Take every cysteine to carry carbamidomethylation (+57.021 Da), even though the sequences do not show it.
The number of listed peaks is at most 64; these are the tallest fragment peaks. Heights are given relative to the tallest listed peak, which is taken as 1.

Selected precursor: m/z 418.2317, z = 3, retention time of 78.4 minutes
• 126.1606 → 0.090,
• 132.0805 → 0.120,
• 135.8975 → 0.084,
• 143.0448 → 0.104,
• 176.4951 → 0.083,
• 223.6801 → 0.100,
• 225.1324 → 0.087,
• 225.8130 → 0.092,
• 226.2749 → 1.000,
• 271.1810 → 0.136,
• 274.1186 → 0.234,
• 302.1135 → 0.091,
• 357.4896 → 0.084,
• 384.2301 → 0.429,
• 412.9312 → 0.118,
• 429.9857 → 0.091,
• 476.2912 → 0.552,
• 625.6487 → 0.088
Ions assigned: y4^2 271.18; a2 274.12; b2 302.11; y6^2 384.23; y8^2 476.29
Match: DWALPEPLRR [high, 90%]
PTMs: none
Calculated monoisotopic mass: 1251.6724 Da
Error: +0.7 ppm
Intensity explained: 40%
Backbone bonds with an ion: 3 of 9
Source protein: Nucleolus and neural progenitor protein-like N-terminal domain-containing protein (CHLRE_11g467703v5, A0A2K3D7R7)
Location: 10-19
Measured neutral mass: 1251.673 Da
Order not fixed by the main ion series: D1-W2, A3-L4, P5-E6, P7-R10

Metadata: Species in the dataset: Synechocystis sp. PCC 6803 and Chlamydomonas reinhardtii. Recorded for this sample: extract: co-immunoprecipitation eluate, in-gel trypsin digest. The peptides result from digestion with trypsin. Fragmented by HCD.